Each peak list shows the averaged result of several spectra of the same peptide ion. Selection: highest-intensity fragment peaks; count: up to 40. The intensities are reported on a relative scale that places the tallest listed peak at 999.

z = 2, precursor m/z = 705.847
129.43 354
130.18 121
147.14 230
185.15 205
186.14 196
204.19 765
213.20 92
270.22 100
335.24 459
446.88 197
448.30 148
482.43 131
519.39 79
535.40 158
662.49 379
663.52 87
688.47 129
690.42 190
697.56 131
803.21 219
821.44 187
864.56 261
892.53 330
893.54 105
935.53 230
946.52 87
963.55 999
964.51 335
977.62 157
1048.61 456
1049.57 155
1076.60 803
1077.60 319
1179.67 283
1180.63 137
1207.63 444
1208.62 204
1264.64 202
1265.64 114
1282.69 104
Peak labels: y1 +K 147.14; y2 +G 204.19; y3 +M 335.24; y4 +L 448.30; y5 +A 519.39; b5 690.42; b6 +M 821.44; b7 +A 892.53; b7 2+ 446.88; b8 +A 963.55; b8 2+ 482.43; b9 +L 1076.60; b10 +M 1207.63; b11 +G 1264.64; y1-NH3 130.18; b8-NH3 946.52; a5 662.49; a8 935.53; a10 1179.67; b7 isotope 893.54; b8 isotope 964.51; b9 isotope 1077.60; b10 isotope 1208.62; b11 isotope 1265.64
Suggested sequence: RFQEEMAALMGK [0.99]
PTMs: none
Calculated mass: 1409.6795 Da
Matched intensity: 71%
Bond coverage: 7 of 11

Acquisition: In terms of species, the sample is from Zea mays. Precursor fragmentation: HCD. Fragment m/z values are accurate only to about 0.5.